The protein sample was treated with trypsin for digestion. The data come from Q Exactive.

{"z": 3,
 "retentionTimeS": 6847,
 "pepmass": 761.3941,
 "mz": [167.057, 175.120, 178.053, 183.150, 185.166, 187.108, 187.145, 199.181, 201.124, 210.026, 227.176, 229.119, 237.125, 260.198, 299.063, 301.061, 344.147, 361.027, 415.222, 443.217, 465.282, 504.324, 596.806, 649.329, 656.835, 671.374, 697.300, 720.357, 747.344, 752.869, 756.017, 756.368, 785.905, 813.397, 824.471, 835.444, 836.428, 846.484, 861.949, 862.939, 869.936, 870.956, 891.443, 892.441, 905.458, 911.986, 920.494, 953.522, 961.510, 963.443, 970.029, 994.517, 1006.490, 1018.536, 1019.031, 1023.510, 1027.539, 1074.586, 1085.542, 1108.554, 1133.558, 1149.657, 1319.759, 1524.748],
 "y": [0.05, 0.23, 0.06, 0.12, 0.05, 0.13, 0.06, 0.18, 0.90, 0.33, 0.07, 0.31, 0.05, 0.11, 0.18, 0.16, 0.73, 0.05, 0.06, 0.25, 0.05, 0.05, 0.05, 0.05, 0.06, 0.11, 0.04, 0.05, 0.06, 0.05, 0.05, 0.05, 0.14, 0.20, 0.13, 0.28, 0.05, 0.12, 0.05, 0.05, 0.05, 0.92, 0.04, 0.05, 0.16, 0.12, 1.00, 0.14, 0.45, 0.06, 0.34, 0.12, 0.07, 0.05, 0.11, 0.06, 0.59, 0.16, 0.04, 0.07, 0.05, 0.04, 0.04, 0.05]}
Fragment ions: y1 (175.120) | int(LL-28) (199.181) | a2 (201.124) | int(LL) (227.176) | b2 (229.119) | b3 (344.147) | a4 (415.222) | b4 (443.217) | y14(2+) (785.905) | y7 (824.471) | y15(2+) (835.444) | y16-18(2+) (861.949) | y16(2+) (870.956) | y17-17(2+) (911.986) | y17(2+) (920.494) | y8 (953.522) | y18-17(2+) (961.510) | b9 (963.443) | y18(2+) (970.029) | y19-18(2+) (1018.536) | y19-17(2+) (1019.031) | y19(2+) (1027.539) | b11 (1133.558) | y12 (1319.759)
Matches:
1) DIDVVAVNDLGPVETNAHLLR plus a sodium ion in place of a proton (+21.982 Da), site not determined	0.90
Precursor neutral mass: 2281.160 Da